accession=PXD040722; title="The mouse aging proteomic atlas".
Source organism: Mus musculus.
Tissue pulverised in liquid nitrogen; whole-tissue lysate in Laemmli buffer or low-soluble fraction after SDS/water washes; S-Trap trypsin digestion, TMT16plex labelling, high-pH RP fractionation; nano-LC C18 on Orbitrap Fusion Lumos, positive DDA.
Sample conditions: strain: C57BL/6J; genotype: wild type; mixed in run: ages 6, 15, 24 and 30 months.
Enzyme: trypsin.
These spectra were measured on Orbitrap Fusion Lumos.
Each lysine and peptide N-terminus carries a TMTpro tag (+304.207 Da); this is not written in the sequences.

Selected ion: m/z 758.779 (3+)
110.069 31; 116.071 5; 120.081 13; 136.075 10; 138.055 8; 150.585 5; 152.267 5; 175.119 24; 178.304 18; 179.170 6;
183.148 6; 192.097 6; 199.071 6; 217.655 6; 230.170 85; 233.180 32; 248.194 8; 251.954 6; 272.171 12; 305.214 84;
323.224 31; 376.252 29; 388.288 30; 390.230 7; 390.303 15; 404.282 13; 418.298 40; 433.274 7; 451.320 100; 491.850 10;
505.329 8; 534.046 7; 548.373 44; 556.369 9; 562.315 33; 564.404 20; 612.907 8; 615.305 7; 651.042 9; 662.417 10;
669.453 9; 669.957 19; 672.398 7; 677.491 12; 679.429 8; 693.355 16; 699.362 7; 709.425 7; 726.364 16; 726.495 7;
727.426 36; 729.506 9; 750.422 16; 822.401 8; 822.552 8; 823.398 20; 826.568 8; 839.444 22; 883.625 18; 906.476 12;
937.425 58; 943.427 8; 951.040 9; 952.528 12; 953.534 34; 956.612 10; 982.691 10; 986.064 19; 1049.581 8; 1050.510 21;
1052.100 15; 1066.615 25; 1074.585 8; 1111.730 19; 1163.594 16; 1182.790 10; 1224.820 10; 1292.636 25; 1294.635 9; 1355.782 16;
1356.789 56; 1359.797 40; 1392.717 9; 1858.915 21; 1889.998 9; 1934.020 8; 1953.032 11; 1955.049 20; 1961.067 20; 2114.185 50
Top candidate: AGEMEDILEVKK
Probability: 99%
Modified residues: only the fixed ones; Theoretical neutral mass: 2273.3123 Da; Bond coverage: 11 of 11; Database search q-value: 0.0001; Protein match: Transforming, acidic coiled-coil containing protein 2 (Tacc2, E9Q8T1); Taxon: Mus musculus; Precursor neutral mass: 2273.315 Da
Peak assignments:
451.32	y_1
883.63	y_2
982.69	y_3
491.85	y_3^2+
1111.73	y_4
556.37	y_4^2+
1224.82	y_5
612.91	y_5^2+
669.45	y_6^2+
376.25	b_1
433.27	b_2
562.32	b_3
693.36	b_4
822.40	b_5
937.43	b_6
1050.51	b_7
1163.59	b_8
1292.64	b_9
305.21	intact tag